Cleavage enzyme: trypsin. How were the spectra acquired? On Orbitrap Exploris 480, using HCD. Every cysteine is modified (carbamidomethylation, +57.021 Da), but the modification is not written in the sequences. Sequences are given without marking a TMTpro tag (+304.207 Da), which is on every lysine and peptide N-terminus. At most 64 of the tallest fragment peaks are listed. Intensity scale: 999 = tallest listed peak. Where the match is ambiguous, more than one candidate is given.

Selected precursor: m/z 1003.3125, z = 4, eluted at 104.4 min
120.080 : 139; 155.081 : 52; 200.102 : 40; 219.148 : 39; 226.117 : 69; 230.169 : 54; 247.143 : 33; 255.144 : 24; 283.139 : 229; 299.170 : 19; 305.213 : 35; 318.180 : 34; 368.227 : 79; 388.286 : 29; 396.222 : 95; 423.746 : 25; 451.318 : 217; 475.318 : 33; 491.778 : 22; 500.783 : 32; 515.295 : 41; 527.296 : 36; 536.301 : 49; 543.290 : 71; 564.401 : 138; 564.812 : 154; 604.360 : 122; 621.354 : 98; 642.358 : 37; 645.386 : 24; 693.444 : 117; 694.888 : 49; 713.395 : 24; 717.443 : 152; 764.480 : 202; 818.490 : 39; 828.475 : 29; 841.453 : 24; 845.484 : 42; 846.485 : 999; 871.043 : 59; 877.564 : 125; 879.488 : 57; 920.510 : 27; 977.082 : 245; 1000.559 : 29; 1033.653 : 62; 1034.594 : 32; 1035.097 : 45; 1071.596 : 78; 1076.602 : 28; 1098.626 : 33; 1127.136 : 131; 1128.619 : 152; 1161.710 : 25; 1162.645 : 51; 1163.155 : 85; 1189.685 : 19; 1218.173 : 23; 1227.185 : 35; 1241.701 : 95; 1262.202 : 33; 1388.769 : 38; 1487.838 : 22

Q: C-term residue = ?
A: Lysine (K).

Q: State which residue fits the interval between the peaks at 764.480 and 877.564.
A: A residue mass of 113.084, that of leucine or isoleucine (L/I), matches the observed gap of 113.084.

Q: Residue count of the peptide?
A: It has 31 residues.

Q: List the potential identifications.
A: GLELEPGAGLFVAQAGGADPDKFQGVIAELK
Conf.: almost certain, 99%
Next best: none

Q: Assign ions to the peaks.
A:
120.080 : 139 [Imm-F]; 155.081 : 52 [int. PG]; 200.102 : 40 [int. AQ]; 219.148 : 39 [int. FV-CO]; 226.117 : 69 [int. PGA]; 230.169 : 54 [?]; 247.143 : 33 [int. FV]; 255.144 : 24 [?]; 283.139 : 229 [int. PGAG]; 299.170 : 19 [int. VAQ]; 305.213 : 35 [intact tag]; 318.180 : 34 [int. GLF]; 368.227 : 79 [?]; 388.286 : 29 [?]; 396.222 : 95 [int. PGAGL]; 423.746 : 25 [?]; 451.318 : 217 [y1]; 475.318 : 33 [b2]; 491.778 : 22 [?]; 500.783 : 32 [?]; 515.295 : 41 [?]; 527.296 : 36 [?]; 536.301 : 49 [?]; 543.290 : 71 [int. PGAGLF]; 564.401 : 138 [y2]; 564.812 : 154 [?]; 604.360 : 122 [b3]; 621.354 : 98 [?]; 642.358 : 37 [?]; 645.386 : 24 [int. PDK]; 693.444 : 117 [y3]; 694.888 : 49 [?]; 713.395 : 24 [?]; 717.443 : 152 [b4]; 764.480 : 202 [y4]; 818.490 : 39 [a5]; 828.475 : 29 [b5-H2O]; 841.453 : 24 [?]; 845.484 : 42 [?]; 846.485 : 999 [b5]; 871.043 : 59 [y10^2]; 877.564 : 125 [y5]; 879.488 : 57 [?]; 920.510 : 27 [int. PDKFQ]; 977.082 : 245 [y12^2]; 1000.559 : 29 [b7]; 1033.653 : 62 [y7]; 1034.594 : 32 [y13^2]; 1035.097 : 45 [y13^2+i]; 1071.596 : 78 [b8]; 1076.602 : 28 [?]; 1098.626 : 33 [y15^2]; 1127.136 : 131 [y16^2]; 1128.619 : 152 [b9]; 1161.710 : 25 [y8]; 1162.645 : 51 [y17^2]; 1163.155 : 85 [y17^2+i]; 1189.685 : 19 [?]; 1218.173 : 23 [y18-NH3^2]; 1227.185 : 35 [?]; 1241.701 : 95 [b10]; 1262.202 : 33 [y19^2]; 1388.769 : 38 [b11]; 1487.838 : 22 [b12]

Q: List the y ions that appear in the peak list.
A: y1, y2, y3, y4, y5, y7, y8, y10, y12, y13, y15, y16, y17 and y19.

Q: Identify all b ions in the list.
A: b2, b3, b4, b5, b7, b8, b9, b10, b11 and b12.

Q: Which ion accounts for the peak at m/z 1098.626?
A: The signal at m/z 1098.626 corresponds to y15^2, namely the last 15 residues (GADPDKFQGVIAELK), charge 2+.

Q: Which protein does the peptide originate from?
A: Collagen alpha-1(XVIII) chain (COL18A1, P39060), residues 609 to 639.